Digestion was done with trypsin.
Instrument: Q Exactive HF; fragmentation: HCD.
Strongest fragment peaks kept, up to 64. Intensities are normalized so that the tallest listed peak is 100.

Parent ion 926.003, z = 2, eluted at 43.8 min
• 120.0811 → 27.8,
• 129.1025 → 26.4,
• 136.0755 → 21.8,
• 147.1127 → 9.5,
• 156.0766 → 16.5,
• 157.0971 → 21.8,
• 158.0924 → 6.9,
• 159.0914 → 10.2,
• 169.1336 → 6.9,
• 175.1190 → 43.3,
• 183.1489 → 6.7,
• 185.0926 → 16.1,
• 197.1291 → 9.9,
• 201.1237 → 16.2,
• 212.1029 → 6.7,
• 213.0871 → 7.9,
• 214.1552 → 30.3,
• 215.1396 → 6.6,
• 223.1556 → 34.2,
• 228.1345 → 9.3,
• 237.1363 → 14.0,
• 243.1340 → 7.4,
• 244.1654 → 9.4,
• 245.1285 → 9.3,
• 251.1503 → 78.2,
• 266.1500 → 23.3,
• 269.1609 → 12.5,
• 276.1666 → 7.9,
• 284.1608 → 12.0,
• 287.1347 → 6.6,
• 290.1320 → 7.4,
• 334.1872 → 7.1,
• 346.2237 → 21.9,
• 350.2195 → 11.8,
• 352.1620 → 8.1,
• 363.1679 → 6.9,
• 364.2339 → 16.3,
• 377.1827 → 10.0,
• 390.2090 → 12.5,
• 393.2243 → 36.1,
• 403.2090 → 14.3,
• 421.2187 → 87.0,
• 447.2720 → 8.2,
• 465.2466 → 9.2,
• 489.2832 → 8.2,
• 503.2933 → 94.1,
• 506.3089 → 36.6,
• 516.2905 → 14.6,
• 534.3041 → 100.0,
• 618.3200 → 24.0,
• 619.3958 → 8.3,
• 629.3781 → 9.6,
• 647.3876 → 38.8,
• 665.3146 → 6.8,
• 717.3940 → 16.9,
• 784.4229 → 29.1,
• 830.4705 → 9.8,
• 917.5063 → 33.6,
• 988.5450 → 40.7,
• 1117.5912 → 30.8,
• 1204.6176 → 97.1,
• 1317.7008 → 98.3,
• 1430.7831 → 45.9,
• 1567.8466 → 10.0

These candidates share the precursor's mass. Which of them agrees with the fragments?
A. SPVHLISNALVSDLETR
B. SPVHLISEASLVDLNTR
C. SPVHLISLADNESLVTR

Final answer: B, SPVHLISEASLVDLNTR.

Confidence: 99%
What each peak is:
175.1190: y1
276.1666: y2
390.2090: y3
503.2933: y4
618.3200: y5
717.3940: y6
830.4705: y7
917.5063: y8
988.5450: y9
1117.5912: y10
1204.6176: y11
1317.7008: y12
1430.7831: y13
1567.8466: y14
784.4229: y14++
185.0926: b2
284.1608: b3
421.2187: b4
534.3041: b5
647.3876: b6
158.0924: y1-NH3
266.1500: b3-H2O
403.2090: b4-H2O
516.2905: b5-H2O
629.3781: b6-H2O
157.0971: a2
393.2243: a4
506.3089: a5
619.3958: a6
169.1336: internal PV-CO
197.1291: internal PV
201.1237: internal IS
223.1556: internal HL-CO
228.1345: internal LN
237.1363: internal VH
251.1503: internal HL
334.1872: internal PVH
350.2195: internal VHL
364.2339: internal HLI
447.2720: internal PVHL